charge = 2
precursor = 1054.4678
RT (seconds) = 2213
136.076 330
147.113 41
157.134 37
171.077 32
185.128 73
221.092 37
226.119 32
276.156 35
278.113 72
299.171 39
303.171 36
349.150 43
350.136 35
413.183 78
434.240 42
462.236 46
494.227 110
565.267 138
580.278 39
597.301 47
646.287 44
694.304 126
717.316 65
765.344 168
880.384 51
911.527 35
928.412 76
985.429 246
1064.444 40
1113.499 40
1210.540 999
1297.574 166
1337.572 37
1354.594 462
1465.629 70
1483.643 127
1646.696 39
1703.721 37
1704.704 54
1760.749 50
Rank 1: LAYGGYEGSPQGYAEASMEK (0.99)
Modified residues: none; Intensity explained: 89%; Backbone bonds with an ion: 17 of 19; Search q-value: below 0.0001; From protein: Tensin-2 (TNS2, Q63HR2); Position in protein: 621-640; Protein's organism: Homo sapiens
Peak identities:
mz,ion
136.076,immonium Y
147.113,y1
157.134,a2
185.128,b2
221.092,internal YG
226.119,internal PQ
276.156,y2
278.113,internal YGG
349.150,internal QGY
350.136,internal GYE
434.240,a5
462.236,b5
494.227,y4
565.267,y5
646.287,internal PQGYAE
694.304,y6
765.344,y7
880.384,b9-H2O
928.412,y8
985.429,y9
1113.499,y10
1210.540,y11
1297.574,y12
1337.572,y13-NH3
1354.594,y13
1465.629,y14-H2O
1483.643,y14
1646.696,y15
1703.721,y16
1760.749,y17

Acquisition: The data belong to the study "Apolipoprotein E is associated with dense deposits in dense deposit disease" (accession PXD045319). Sample origin: Homo sapiens. Experimental condition: material: laser-microdissected glomeruli (FFPE kidney biopsy). Digestion: trypsin.